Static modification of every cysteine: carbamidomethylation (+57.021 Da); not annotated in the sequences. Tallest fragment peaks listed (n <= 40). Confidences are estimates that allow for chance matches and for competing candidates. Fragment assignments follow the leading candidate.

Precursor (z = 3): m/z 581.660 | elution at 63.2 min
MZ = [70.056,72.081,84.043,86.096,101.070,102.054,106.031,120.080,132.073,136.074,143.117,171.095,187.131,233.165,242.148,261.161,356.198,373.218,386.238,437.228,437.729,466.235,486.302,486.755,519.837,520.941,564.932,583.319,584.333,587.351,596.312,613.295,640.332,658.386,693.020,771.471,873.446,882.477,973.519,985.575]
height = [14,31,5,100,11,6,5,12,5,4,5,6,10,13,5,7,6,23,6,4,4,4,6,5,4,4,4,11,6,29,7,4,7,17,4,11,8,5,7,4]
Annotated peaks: 373.218 (y3), 486.302 (y4), 587.351 (y5), 658.386 (y6), 771.471 (y7), 386.238 (y7(2+)), 985.575 (y9), 261.161 (b2), 873.446 (b8), 233.165 (a2), 242.148 (internal QI), 72.081 (immonium V), 84.043 (immonium Q-17), 86.096 (immonium L/I), 101.070 (immonium Q), 120.080 (immonium F)
Top hit: FLAANQIDVLATLPTR, about even, 50%; alternatively FIAANQIDVLATLPTR, about even, 50%
Neutral mass: 1741.958 Da

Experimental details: Taxonomy: Pseudomonas taiwanensis. Experimental condition: strain: VLB120; material: cells. Digestion of the proteins employed trypsin. Instrument | 6550 iFunnel Q-TOF LC/MS.